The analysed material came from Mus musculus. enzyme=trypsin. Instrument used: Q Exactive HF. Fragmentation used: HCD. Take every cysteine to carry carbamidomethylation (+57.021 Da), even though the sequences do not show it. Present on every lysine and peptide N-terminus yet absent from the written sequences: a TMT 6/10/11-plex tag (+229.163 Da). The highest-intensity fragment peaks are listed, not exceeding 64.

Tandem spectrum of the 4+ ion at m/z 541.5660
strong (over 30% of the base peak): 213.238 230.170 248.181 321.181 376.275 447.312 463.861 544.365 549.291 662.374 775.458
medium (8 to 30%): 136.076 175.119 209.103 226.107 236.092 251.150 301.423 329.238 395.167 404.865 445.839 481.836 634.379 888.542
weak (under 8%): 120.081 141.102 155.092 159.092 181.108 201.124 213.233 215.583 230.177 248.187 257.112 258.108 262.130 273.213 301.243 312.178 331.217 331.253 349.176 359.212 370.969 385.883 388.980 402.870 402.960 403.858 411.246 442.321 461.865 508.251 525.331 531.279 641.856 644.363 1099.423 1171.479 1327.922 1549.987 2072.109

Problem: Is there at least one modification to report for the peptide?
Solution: No, nothing to report.

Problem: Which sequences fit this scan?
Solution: TMSLILHAADISHPAK - almost certain

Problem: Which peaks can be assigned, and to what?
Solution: tag ion = 230.170; AAD internal = 258.108; b1+ = 331.217; y1+ = 376.275; HAAD internal = 395.167; y2+ = 447.312; b3-H2O+ = 531.279; y3+ = 544.365; b3+ = 549.291; a4+ = 634.379; b10++ = 641.856; b4-H2O+ = 644.363; b4+ = 662.374; b5+ = 775.458; b6+ = 888.542

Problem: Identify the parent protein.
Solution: Dual specificity calcium/calmodulin-dependent 3',5'-cyclic nucleotide phosphodiesterase 1A (Pde1a, Q61481), residues 357 to 372.

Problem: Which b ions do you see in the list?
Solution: b1, b3, b4, b5, b6 and b10.

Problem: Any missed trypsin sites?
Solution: Missed cleavages: none.